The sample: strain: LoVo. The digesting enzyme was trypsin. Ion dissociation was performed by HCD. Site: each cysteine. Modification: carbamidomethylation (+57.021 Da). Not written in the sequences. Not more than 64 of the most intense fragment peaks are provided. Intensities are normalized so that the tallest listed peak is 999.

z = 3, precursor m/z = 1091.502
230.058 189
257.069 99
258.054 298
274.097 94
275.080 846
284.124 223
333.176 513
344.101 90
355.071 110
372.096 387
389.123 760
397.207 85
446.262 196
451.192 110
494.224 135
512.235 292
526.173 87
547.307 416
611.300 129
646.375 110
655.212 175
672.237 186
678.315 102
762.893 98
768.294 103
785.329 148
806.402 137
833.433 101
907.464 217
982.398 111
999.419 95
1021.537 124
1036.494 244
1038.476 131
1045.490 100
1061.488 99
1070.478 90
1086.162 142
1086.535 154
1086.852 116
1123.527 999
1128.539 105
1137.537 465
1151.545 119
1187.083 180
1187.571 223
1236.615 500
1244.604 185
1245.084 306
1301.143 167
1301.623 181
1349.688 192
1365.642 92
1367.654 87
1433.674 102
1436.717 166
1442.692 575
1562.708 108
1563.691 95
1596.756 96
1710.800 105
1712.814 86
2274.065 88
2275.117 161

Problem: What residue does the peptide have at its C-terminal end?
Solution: Lysine (K)

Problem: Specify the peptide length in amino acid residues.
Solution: 29 residues in total.

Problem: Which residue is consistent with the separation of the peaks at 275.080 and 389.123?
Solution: The difference is 114.043, which corresponds to asparagine (N), residue mass 114.043.

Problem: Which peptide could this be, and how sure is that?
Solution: CNNPGEIDVPSHELNCSLLSETCVTIGEK
Probability correct: 99%

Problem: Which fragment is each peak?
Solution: 257.069 (b2-H2O), 258.054 (b2-NH3), 275.080 (b2), 284.124 (internal PGE), 333.176 (y3), 372.096 (b3-NH3), 389.123 (b3), 397.207 (internal PGEI), 446.262 (y4), 451.192 (internal PSHE), 512.235 (internal PGEID), 526.173 (b5-NH3), 547.307 (y5), 611.300 (internal PGEIDV), 646.375 (y6), 655.212 (b6-NH3), 672.237 (b6), 678.315 (internal PSHELN), 768.294 (b7-NH3), 785.329 (b7), 806.402 (y7), 907.464 (y8), 982.398 (b9-NH3), 999.419 (b9), 1036.494 (y9), 1045.490 (y18²⁺), 1123.527 (y10), 1128.539 (y20-H2O²⁺), 1137.537 (y20²⁺), 1187.083 (y21²⁺), 1236.615 (y11), 1244.604 (y22²⁺), 1301.143 (y23²⁺), 1349.688 (y12), 1365.642 (y24²⁺), 1433.674 (y26-H2O²⁺), 1436.717 (y13), 1442.692 (y26²⁺), 1562.708 (b14), 1563.691 (b28²⁺), 1596.756 (y14), 1710.800 (y15), 2274.065 (y20)

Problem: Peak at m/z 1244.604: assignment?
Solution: The peak at m/z 1244.604 comes from y22²⁺, that is, the last 22 residues (DVPSHELNCSLLSETCVTIGEK), charge 2+.

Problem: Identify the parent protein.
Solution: PHD finger protein 3 (PHF3, Q92576), residues 240 to 268.